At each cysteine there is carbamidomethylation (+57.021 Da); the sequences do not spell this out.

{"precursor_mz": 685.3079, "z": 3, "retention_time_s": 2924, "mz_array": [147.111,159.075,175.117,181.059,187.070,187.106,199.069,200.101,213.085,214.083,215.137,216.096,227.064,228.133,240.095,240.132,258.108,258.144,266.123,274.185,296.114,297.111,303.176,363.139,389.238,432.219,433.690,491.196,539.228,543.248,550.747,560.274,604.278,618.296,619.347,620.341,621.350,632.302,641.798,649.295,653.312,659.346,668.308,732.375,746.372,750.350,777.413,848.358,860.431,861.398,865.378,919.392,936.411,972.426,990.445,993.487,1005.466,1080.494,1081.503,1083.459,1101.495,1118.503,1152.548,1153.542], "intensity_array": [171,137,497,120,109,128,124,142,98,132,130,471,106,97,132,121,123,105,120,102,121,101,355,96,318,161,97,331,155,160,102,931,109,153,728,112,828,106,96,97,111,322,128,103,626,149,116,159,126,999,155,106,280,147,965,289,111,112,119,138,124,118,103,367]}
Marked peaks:
y1	175.117
y3	303.176
y4	432.219
y5	560.274
y6	659.346
y7	746.372
y8	861.398
y9	990.445
y10	1118.503
b2	266.123
b6	750.350
b7	865.378
b8	936.411
y5-NH3	543.248
y9-H2O	972.426
y10-H2O++	550.747
b3-NH3	363.139
b4-NH3	491.196
b5-NH3	604.278
b7-NH3	848.358
b8-NH3	919.392
DA-CO internal	159.075
DA internal	187.070
SV internal	187.106
AQ internal	200.101
VQ internal	228.133
QE-H2O internal	240.095
QE internal	258.108
Suggested sequence: QHNQLEDAQEDSVQEGAR
Assignment confidence: almost certain, 99%
Modifications: none
Molecular formula: C81H128N28O35
Calculated mass: 2052.9097 Da
Bonds covered: 12 of 17
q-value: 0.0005
Source protein: Rootletin (Crocc, Q8CJ40)
Organism: Mus musculus
Neutral mass: 2052.902 Da

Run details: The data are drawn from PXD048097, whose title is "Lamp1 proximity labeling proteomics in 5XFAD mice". Material from Mus musculus was analysed. Conditions of this sample: treatment: proximity labeling with Lamp1 bait. Proteolytic enzyme: trypsin. These are HCD spectra acquired on Q Exactive.